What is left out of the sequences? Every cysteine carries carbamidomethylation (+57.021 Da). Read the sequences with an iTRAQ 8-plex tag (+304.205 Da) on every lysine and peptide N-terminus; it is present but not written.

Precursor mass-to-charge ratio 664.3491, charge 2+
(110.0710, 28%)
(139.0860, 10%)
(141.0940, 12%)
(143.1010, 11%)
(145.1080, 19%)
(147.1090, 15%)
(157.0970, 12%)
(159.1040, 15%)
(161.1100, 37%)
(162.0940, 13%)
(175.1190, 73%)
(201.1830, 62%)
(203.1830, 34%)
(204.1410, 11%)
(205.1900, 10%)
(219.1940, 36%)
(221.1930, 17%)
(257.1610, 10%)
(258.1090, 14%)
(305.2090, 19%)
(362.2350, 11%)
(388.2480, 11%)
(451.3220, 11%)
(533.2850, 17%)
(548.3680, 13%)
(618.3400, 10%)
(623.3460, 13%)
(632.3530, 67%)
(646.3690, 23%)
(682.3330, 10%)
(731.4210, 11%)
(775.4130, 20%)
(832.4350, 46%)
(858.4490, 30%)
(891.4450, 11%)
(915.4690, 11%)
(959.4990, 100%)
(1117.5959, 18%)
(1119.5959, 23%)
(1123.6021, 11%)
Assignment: TM[+15.9949]ELCVVR - 99%
Mods: oxidation on M2
Molecular formula: C48[13C]7H98N15[15N]O17S2
Calculated mass: 1326.6942 Da
Share of listed intensity explained: 29%
Bond coverage: 4 of 7
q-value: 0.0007
Taxon: Phaeodactylum tricornutum
Residues whose order the peaks leave open: T1-M2, C5-V7
Annotated peaks:
(110.0710, 28%) "?"
(139.0860, 10%) "?"
(141.0940, 12%) "?"
(143.1010, 11%) "?"
(145.1080, 19%) "?"
(147.1090, 15%) "?"
(157.0970, 12%) "?"
(159.1040, 15%) "?"
(161.1100, 37%) "?"
(162.0940, 13%) "?"
(175.1190, 73%) "y1"
(201.1830, 62%) "?"
(203.1830, 34%) "?"
(204.1410, 11%) "?"
(205.1900, 10%) "?"
(219.1940, 36%) "?"
(221.1930, 17%) "?"
(257.1610, 10%) "y2-17"
(258.1090, 14%) "?"
(305.2090, 19%) "?"
(362.2350, 11%) "?"
(388.2480, 11%) "?"
(451.3220, 11%) "?"
(533.2850, 17%) "y4"
(548.3680, 13%) "?"
(618.3400, 10%) "b3-64"
(623.3460, 13%) "?"
(632.3530, 67%) "parent-64^2"
(646.3690, 23%) "y5"
(682.3330, 10%) "b3"
(731.4210, 11%) "b4-64"
(775.4130, 20%) "y6"
(832.4350, 46%) "?"
(858.4490, 30%) "y7-64"
(891.4450, 11%) "?"
(915.4690, 11%) "?"
(959.4990, 100%) "?"
(1117.5959, 18%) "?"
(1119.5959, 23%) "?"
(1123.6021, 11%) "?"

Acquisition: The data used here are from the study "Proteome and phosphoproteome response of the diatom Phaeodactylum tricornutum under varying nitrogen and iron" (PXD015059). Taxon: Phaeodactylum tricornutum. The sample: material: cells. Digestion protease: trypsin. The measurements were made on LTQ Orbitrap Velos.